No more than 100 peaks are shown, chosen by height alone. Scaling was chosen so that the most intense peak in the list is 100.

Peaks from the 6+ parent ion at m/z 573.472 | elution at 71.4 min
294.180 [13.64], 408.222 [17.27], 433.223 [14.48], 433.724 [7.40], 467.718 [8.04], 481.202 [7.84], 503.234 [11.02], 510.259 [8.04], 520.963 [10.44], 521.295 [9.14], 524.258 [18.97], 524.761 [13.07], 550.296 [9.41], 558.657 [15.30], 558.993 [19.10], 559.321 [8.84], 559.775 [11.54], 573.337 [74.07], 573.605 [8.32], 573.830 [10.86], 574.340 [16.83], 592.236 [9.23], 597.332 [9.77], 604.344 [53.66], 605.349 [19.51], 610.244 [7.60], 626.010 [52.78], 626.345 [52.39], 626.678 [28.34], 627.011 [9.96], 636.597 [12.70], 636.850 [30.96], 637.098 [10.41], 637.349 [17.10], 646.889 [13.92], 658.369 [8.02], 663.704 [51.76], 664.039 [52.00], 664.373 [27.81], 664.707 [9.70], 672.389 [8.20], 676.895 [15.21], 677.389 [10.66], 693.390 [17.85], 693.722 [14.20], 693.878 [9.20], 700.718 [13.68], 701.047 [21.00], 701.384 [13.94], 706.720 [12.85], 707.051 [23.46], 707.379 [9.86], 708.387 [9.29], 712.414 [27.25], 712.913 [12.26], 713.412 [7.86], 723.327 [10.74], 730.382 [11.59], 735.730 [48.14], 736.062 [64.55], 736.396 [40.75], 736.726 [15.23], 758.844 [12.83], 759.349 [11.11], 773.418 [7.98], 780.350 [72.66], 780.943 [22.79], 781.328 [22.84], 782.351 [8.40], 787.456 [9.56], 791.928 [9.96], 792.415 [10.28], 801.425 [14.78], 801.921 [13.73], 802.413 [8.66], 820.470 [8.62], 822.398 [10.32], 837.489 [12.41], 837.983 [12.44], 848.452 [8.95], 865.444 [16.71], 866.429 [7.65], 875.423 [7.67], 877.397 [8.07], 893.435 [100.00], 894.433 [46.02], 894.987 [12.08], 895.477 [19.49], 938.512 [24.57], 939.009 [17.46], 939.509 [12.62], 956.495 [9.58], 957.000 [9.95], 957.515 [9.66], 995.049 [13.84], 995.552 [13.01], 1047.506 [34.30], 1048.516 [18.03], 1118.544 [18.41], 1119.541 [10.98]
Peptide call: AVEHLDDLPGALSELSDLHAHKLRVDPVNFK
Posterior probability: 99%
Protein: Hemoglobin subunit alpha (HBA, P01966) | Order not fixed by the main ion series: A1-L5, P9-G10, H21-D26, P27-V28, F30-K31
Peak annotations:
| m/z | ion |
|---|---|
| 893.44 | b8 |
| 780.35 | b7 |
| 736.06 | y19^3 13C |
| 604.34 | y5 |
| 626.01 | y16^3 |
| 626.35 | y16^3 13C |
| 664.04 | y17^3 13C |
| 663.70 | y17^3 |
| 735.73 | y19^3 |
| 894.43 | b8 13C |
| 736.40 | y19^3 13C2 |
| 1047.51 | b10 |
| 626.68 | y16^3 13C2 |
| 664.37 | y17^3 13C2 |
| 712.41 | y12^2 |
| 938.51 | y16^2 |
| 707.05 | y18^3 13C |
| 780.94 | y13^2 |
| 605.35 | y5 13C |
| 558.99 | y14^3 13C |
| 524.26 | b10^2 |
| 1118.54 | b11 |
| 1048.52 | b10 13C |
| 939.01 | y16^2 13C |
| 408.22 | y3 |
| 865.44 | a8 |
| 558.66 | y14^3 |
| 736.73 | y19^3 13C3 |
| 676.90 | y11^2 |
| 995.05 | y17^2 |
| 294.18 | y2 |
| 524.76 | b10^2 13C |
| 995.55 | y17^2 13C |
| 706.72 | y18^3 |
| 939.51 | y16^2 13C2 |
| 837.98 | y14^2 13C |
| 837.49 | y14^2 |
| 712.91 | y12^2 13C |
| 894.99 | y15^2 |
| 559.78 | b11^2 |
| 1119.54 | b11 13C |
| 520.96 | y13^3 |
| 627.01 | y16^3 13C3 |
| 664.71 | y17^3 13C3 |
| 957.52 | y8-NH3 |
| 550.30 | b5 |
| 521.30 | y13^3 13C |
| 848.45 | y23^3 |
| 773.42 | y20^3 |
| 713.41 | y12^2 13C2 |
| 481.20 | int. HLDD |
| 875.42 | b8-H2O |

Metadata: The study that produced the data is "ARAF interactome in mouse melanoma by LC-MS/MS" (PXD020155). The biological material was derived from Mus musculus. Conditions of this sample: strain: NRAS-mutated mouse melanoma cells; material: cultured melanoma cells; medium: HAM F-12 with 10% fetal bovine serum; extract: anti-ARAF immunoprecipitation, on-bead tryptic digest. Digestion: trypsin. Tandem mass spectra were obtained on Q Exactive HF-X by means of HCD fragmentation.